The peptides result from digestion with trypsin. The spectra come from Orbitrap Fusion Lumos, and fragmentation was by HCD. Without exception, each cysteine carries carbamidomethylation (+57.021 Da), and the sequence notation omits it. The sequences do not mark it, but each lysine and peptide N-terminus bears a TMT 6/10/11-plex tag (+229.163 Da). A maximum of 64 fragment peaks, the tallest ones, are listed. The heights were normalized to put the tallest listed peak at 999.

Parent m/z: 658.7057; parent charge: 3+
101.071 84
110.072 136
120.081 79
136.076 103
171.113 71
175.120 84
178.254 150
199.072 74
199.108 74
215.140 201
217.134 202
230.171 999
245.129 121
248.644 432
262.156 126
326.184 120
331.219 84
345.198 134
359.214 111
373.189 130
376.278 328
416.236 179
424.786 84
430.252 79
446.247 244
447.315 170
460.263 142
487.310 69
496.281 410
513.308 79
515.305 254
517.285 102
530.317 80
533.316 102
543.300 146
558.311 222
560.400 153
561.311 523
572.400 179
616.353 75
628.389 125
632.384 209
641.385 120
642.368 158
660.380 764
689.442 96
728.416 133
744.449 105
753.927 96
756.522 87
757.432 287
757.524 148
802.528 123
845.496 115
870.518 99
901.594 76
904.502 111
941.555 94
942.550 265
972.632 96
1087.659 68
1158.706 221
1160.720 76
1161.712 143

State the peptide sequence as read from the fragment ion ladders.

The 3+ precursor ion, m/z 658.7057, has neutral mass 1973.095 Da.

y-ion ladder, read starting at the C-terminus, from H2O plus a proton (19.018):
y2 215.140: +196.122 = a mass that would fit P + V
y3 572.400: +357.260 = K(+229.16)
y5 744.449: +172.049 = a mass that would fit D + G
y6 845.496: +101.047 = T
y7 942.550: +97.054 = P
From the last y ion to the intact peptide (MH+): 1031.55 = a gap, not read here

b series, read from the N-terminus, starting from a proton (1.007):
b1 359.214: +358.207 = E with the terminal +229.16
b2 460.263: +101.049 = T
b3 561.311: +101.048 = T
b4 660.380: +99.069 = V
b5 757.432: +97.052 = P
b6 904.502: +147.070 = F

Between the cleavages of b 904.502 and y 942.550, by the precursor mass: 128.06 = Q

These steps get as far as ETTVPFQPT[gap 172.049]K[gap 196.122], leaving the gaps open.

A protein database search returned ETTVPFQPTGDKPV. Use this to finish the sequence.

GD accounts for the 172.049 gap (calc. 172.048).
PV accounts for the 196.122 gap (calc. 196.121).
Its calculated mass is 1973.088 Da, and the precursor gives 1973.095.

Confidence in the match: firm
Explained peaks:
immonium Q: 101.071
immonium F: 120.081
y2: 215.140
tag ion: 230.171
a1: 331.219
b1: 359.214
int PFQ: 373.189
b2: 460.263
int GDK: 530.317
a3: 533.316
b3-18: 543.300
b3: 561.311
y3: 572.400
a4: 632.384
b4-18: 642.368
b4: 660.380
int PTGDK: 728.416
y5: 744.449
b5: 757.432
y6: 845.496
b6: 904.502
y7: 942.550